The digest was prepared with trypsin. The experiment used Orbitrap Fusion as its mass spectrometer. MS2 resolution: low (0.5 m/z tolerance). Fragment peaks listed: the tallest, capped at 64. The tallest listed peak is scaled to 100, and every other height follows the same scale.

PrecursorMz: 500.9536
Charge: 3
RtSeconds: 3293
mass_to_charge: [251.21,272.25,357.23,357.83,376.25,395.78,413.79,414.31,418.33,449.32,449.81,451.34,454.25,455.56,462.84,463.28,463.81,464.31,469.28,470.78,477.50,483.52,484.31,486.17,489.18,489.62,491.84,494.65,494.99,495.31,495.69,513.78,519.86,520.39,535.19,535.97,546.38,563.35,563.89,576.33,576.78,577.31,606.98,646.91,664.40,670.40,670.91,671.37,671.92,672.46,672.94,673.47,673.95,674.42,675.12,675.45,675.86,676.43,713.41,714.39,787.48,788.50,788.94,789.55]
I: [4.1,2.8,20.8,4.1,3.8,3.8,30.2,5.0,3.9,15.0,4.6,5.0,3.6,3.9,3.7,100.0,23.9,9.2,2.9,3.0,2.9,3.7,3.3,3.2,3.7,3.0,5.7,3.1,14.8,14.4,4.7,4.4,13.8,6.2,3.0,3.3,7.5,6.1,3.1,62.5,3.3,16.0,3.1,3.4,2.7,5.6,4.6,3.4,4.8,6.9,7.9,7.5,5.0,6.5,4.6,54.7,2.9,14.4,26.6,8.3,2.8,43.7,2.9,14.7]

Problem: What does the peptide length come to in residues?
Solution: 10 residues long.

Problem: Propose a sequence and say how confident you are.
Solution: [TMTpro]-LQELHLSSNR, probability 0.99

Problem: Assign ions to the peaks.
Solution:
mz,ion
357.23,y6++
376.25,y3
413.79,y7++
418.33,b1
463.28,y4
494.99,prec-H2O+++
519.86,b6++
546.38,b2
576.33,y5
675.45,b3
713.41,y6
714.39,y6 iso1
788.50,b4

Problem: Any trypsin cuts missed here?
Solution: None present.